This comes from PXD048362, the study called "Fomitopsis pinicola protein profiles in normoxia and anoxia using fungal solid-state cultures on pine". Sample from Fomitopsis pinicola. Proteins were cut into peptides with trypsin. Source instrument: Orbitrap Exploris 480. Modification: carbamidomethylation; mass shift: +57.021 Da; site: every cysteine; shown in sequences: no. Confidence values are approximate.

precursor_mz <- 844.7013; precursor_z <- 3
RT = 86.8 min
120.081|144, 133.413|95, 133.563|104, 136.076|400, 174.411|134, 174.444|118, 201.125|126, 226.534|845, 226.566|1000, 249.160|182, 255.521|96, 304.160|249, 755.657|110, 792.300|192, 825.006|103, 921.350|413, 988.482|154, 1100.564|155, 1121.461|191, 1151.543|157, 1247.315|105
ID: YIFGGHIAEYMESLEEEDDER
Confidence: very likely
PTMs: none
Chemical formula: C110H158N26O41S
Precursor error: +0.9 ppm
Share of listed intensity explained: 44%
Backbone bonds with an ion: 6 of 20
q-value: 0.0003
Observed mass: 2531.082 Da
Residues the ladder does not order: Y1-E9, M11-E12, S13-L14, E16-D19, E20-R21
Labelled peaks:
120.081  immonium F
136.076  immonium Y
201.125  int SL
249.160  a2
304.160  y2
792.300  y6
921.350  y7
988.482  b9
1121.461  y9
1151.543  b10